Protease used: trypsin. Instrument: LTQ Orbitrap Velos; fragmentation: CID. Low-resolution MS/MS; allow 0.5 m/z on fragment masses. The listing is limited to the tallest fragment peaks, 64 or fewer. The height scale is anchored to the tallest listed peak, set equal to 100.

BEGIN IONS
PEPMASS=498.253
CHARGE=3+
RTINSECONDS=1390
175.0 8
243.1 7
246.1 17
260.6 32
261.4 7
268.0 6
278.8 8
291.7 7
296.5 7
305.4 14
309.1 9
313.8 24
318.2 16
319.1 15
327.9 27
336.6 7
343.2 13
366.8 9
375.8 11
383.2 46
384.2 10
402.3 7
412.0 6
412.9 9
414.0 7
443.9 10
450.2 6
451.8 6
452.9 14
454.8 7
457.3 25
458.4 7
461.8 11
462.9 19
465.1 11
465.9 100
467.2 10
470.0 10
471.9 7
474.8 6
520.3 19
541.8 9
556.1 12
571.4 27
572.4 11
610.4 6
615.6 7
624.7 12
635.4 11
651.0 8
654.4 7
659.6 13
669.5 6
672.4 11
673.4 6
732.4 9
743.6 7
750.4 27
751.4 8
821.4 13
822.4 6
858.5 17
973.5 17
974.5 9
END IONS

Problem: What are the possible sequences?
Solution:
1) (tmt)-INNTADDHHAR	0.99

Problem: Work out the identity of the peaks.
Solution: 175.0 = y1; 246.1 = y2; 383.2 = y3; 520.3 = y4; 260.6 = y4++; 635.4 = y5; 318.2 = y5++; 750.4 = y6; 375.8 = y6++; 821.4 = y7; 461.8 = y8++; 343.2 = b1; 457.3 = b2; 571.4 = b3; 672.4 = b4; 743.6 = b5; 858.5 = b6; 973.5 = b7; 556.1 = b8++; 624.7 = b9++; 402.3 = y7-H2O++; 452.9 = y8-H2O++; 654.4 = b4-H2O; 651.0 = b10-H2O++; 384.2 = y3 13C; 458.4 = b2 13C; 572.4 = b3 13C; 751.4 = y6 13C; 822.4 = y7 13C; 974.5 = b7 13C

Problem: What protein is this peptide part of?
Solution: Very-long-chain (3R)-3-hydroxyacyl-CoA dehydratase (PECAL_5P20810, A0A8J2X3J0), residues 61 to 71.

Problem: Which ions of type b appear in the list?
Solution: b1, b2, b3, b4, b5, b6, b7, b8 and b9.

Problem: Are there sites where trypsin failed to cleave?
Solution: Missed cleavages: none.